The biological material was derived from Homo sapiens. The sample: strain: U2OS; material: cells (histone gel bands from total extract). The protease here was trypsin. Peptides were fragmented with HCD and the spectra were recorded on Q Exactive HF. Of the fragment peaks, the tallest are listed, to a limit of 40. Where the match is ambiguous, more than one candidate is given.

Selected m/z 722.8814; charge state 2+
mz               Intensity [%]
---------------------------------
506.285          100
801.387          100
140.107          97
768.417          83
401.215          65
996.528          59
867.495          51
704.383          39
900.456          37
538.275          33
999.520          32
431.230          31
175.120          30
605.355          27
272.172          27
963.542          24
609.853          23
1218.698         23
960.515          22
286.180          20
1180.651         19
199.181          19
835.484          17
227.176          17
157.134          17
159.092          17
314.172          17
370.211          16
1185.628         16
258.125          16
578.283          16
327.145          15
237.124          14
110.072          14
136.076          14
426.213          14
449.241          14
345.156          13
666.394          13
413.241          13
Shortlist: {"YTK[Propionyl]EVYVPHPR": "fairly high"}
Precursor mass error: -1.9 ppm | Explained intensity: 40% | Protein: Large ribosomal subunit protein bL27m (MRPL27, Q9P0M9) | Location: 99-109 | Species: Homo sapiens | Order not fixed by the main ion series: Y1-T2, P8-H9
Peaks accounted for:
110.072	immonium H
136.076	immonium Y
175.120	y1
237.124	a2
272.172	y2
286.180	int TK[Propionyl]
314.172	int K[Propionyl]E
413.241	int K[Propionyl]EV
431.230	b3-H2O
449.241	b3
506.285	y4
578.283	b4
605.355	y5
768.417	y6
996.528	y8
1180.651	y9